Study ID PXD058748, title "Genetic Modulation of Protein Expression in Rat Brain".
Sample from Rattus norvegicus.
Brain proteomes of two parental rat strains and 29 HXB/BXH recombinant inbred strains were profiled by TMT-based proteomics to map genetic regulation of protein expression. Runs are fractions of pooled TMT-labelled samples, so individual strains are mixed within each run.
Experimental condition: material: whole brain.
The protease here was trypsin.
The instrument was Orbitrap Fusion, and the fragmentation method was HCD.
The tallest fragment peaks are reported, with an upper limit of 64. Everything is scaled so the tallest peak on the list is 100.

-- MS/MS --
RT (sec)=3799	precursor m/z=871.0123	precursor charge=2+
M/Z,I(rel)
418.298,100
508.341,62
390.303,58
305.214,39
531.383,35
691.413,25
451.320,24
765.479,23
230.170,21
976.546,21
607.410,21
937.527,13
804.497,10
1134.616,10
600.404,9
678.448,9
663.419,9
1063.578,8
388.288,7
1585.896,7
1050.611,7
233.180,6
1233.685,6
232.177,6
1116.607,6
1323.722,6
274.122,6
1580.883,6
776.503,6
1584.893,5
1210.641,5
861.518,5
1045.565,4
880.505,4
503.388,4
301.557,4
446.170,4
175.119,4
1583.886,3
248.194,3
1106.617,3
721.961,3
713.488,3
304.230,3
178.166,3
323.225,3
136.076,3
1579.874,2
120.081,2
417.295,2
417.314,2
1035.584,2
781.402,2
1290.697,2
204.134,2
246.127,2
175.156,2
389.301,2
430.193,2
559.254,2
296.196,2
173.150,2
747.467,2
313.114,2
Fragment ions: 418.298 [b1], 508.341 [y2], 390.303 [a1], 305.214 [intact tag], 531.383 [b2], 691.413 [b3], 451.320 [y1], 765.479 [y5], 976.546 [b6], 607.410 [y3], 937.527 [y7], 804.497 [b4], 1134.616 [b8], 678.448 [y4], 663.419 [a3], 1063.578 [b7], 1050.611 [y8], 1233.685 [b9], 1116.607 [b8-H2O], 1323.722 [y10], 274.122 [internal IC[Carbamidomethyl]], 776.503 [a4], 1210.641 [y9], 861.518 [b5], 1045.565 [b7-H2O], 880.505 [y6], 503.388 [a2], 446.170 [internal C[Carbamidomethyl]LGD], 1106.617 [a8], 1035.584 [a7], 1290.697 [b10], 246.127 [internal IC[Carbamidomethyl]-CO], 747.467 [y5-H2O]
Peptide matches:
1. [TMTpro]-IIC[Carbamidomethyl]LGDSAVGK[TMTpro], confident
Calculated monoisotopic mass: 1740.0101 Da; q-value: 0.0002; Measured neutral mass: 1740.010 Da